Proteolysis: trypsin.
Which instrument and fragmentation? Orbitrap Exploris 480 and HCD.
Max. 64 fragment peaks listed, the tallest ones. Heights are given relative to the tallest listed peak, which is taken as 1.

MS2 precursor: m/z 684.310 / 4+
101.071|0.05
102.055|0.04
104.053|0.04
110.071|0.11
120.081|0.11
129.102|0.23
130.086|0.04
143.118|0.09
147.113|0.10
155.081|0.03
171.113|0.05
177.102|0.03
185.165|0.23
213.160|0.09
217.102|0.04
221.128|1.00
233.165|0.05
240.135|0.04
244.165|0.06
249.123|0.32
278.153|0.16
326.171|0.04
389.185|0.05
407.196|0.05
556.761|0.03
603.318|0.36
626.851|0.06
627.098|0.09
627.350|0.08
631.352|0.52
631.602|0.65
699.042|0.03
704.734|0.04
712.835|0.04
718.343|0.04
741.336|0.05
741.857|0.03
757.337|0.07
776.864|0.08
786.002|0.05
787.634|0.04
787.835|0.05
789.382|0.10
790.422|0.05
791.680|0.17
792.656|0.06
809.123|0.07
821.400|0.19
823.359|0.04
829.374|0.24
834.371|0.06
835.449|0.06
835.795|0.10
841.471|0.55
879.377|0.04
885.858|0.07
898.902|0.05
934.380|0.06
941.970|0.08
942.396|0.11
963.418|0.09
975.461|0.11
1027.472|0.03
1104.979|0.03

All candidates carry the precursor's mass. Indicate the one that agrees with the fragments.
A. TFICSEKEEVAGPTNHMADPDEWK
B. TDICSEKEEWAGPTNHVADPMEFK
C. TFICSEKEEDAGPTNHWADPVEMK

C, i.e. TFICSEKEEDAGPTNHWADPVEMK. Matched b and y ions by option: 9 for A, 1 for B and 18 for C.

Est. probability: 99%
Peak assignments: 221.128 is a2; 603.318 is y5; 249.123 is b2; 829.374 is y22³⁺; 129.102 is y1-H2O; 791.680 is y21³⁺; 278.153 is y2; 120.081 is imm. F; 110.071 is imm. H; 975.461 is y8; 147.113 is y1; 789.382 is y7; 963.418 is y17²⁺; 776.864 is y14²⁺; 757.337 is y20³⁺; 834.371 is y15²⁺; 407.196 is y3; 898.902 is y16²⁺; 389.185 is y3-H2O; 326.171 is internal PVE; 217.102 is internal IC; 712.835 is y12²⁺; 102.055 is imm. E; 130.086 is y1-NH3; 718.343 is y6; 104.053 is imm. M; 1027.472 is y18²⁺; 155.081 is internal GP; 556.761 is y9²⁺